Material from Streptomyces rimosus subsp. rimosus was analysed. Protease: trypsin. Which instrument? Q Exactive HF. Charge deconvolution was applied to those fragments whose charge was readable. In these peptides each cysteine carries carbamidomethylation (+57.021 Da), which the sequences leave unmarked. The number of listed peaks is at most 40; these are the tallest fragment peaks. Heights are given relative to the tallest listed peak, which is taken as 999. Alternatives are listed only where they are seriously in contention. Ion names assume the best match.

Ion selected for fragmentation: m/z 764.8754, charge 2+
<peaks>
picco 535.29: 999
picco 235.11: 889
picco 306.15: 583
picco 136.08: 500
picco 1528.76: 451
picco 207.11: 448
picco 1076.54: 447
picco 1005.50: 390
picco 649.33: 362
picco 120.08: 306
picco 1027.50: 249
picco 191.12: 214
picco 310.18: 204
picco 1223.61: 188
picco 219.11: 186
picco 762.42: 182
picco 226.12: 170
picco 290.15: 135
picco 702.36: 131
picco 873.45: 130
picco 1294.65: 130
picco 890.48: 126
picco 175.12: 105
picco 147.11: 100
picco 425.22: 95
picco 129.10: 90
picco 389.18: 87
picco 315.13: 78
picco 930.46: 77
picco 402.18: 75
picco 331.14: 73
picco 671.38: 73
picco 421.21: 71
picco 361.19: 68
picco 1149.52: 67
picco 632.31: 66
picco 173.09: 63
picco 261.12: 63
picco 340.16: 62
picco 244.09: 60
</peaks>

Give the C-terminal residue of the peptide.
That is lysine (K).

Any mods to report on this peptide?
No.

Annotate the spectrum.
{"535.29": "y4", "235.11": "b2", "306.15": "b3", "136.08": "immonium Y", "207.11": "a2", "1076.54": "y9", "1005.50": "y8", "649.33": "y5", "120.08": "immonium F", "191.12": "internal AF-CO", "310.18": "y2", "1223.61": "y10", "219.11": "internal AF", "762.42": "y6", "226.12": "internal PQ", "290.15": "internal AAF", "873.45": "y7-NH3", "1294.65": "y11", "890.48": "y7", "147.11": "y1", "129.10": "y1-H2O", "389.18": "internal PQY", "315.13": "internal ADQ", "421.21": "y3-NH3", "361.19": "internal AAFA", "632.31": "y5-NH3", "340.16": "internal NPQ", "244.09": "internal DQ"}

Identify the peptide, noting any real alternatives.
YAAFADQINPQYK
Confidence: 0.99
Other possibilities: none in contention

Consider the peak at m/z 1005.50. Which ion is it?
The ion observed at m/z 1005.50 is y8. It represents the last 8 residues (DQINPQYK), charge 1+.

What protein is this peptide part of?
Glycerophosphoryl diester phosphodiesterase (ugpQ4, A0ABY3ZA53), residues 219 to 231.

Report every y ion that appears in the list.
y1, y2, y4, y5, y6, y7, y8, y9, y10 and y11.

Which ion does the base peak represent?
The peak at m/z 535.29 is the ion y4, which here means the last 4 residues (PQYK), charge 1+.